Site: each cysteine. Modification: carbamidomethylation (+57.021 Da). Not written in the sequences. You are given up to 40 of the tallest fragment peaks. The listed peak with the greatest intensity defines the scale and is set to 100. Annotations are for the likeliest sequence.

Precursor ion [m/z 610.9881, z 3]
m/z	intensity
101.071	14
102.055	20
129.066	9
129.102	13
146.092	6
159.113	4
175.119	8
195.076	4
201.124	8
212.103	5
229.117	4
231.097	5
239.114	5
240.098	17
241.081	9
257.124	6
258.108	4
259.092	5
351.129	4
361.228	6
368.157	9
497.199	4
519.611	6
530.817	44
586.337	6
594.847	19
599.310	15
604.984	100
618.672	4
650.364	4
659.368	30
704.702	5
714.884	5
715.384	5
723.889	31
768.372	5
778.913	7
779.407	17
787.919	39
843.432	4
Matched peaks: 175.119 = y1 +R; 361.228 = y5++; 530.817 = y8++ +PLE; 594.847 = y9++ +Q; 659.368 = y10++ +E; 723.889 = y11++ +E; 787.919 = y12++ +Q; 257.124 = b2 +QQ; 586.337 = y9-NH3++; 650.364 = y10-H2O++; 714.884 = y11-H2O++; 778.913 = y12-H2O++; 779.407 = y12-NH3++; 843.432 = y13-NH3++; 239.114 = b2-H2O; 240.098 = b2-NH3; 368.157 = b3-NH3; 497.199 = b4-NH3; 101.071 = a1; 604.984 = precursor-H2O+++; 201.124 = internal-EV-CO; 229.117 = internal-EV; 231.097 = internal-EE-CO; 241.081 = internal-EE-H2O; 258.108 = internal-QE; 259.092 = internal-EE; 102.055 = immonium E; 715.384 = y11-H2O++ isotope
Match: QQQEEQPLEVRKYR (99%)
Theoretical neutral mass: 1829.9384 Da
Bond coverage: 7 of 13
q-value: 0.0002
Measured neutral mass: 1829.942 Da

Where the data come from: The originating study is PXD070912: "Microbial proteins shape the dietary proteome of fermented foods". Digestion: trypsin. Mass spectrometer: Orbitrap Exploris 480. Fragmentation method: HCD.